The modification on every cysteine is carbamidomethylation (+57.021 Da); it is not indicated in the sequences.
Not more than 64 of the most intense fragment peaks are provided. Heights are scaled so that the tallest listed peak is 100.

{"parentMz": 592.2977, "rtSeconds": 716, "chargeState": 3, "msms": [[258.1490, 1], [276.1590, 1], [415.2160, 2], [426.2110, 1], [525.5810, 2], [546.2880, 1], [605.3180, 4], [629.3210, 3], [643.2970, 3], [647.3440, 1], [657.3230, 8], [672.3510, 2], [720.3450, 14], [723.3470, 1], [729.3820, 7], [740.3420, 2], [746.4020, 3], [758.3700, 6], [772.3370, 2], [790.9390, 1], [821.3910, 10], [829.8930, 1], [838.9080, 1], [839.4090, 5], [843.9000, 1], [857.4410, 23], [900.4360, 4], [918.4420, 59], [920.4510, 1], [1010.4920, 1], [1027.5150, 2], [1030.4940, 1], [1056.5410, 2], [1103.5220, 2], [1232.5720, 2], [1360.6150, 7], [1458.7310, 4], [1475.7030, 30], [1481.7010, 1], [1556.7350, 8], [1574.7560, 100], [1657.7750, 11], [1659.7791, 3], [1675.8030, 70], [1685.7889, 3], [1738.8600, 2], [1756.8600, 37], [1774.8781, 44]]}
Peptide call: VTVDKEGQPTDTLDEK
Reliability: 0.99
Elemental formula: C74H123N19O31 | Calculated mass: 1773.8632 Da | Mass error: +4.5 ppm | Matched intensity: 80% | Bonds covered: 12 of 15 | Stretches of unproven order: T12-D14, E15-K16
Identified fragments: 258.1490 y2-H2O, 276.1590 y2, 415.2160 b4, 605.3180 y5, 643.2970 int PTDTLD, 672.3510 b6, 720.3450 y6, 729.3820 b7, 821.3910 y7, 829.8930 y15-NH3^2, 857.4410 b8, 900.4360 y8-H2O, 918.4420 y8, 1103.5220 y10, 1232.5720 y11, 1475.7030 y13, 1481.7010 b14-H2O, 1556.7350 y14-H2O, 1574.7560 y14, 1657.7750 y15-H2O, 1675.8030 y15, 1774.8781 precursor

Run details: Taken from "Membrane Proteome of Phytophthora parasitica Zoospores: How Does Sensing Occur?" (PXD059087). The specimen is from Phytophthora nicotianae. The sample: material: zoospore flagella membrane fraction; time: zoospore stage; medium: V8 liquid medium, then 2% water agar for 7 days, zoospores released in water; extract: membrane-enriched (Mem-PER), SDS-PAGE gel band in-gel tryptic digest. The sample was digested using trypsin. Instrument: timsTOF Pro.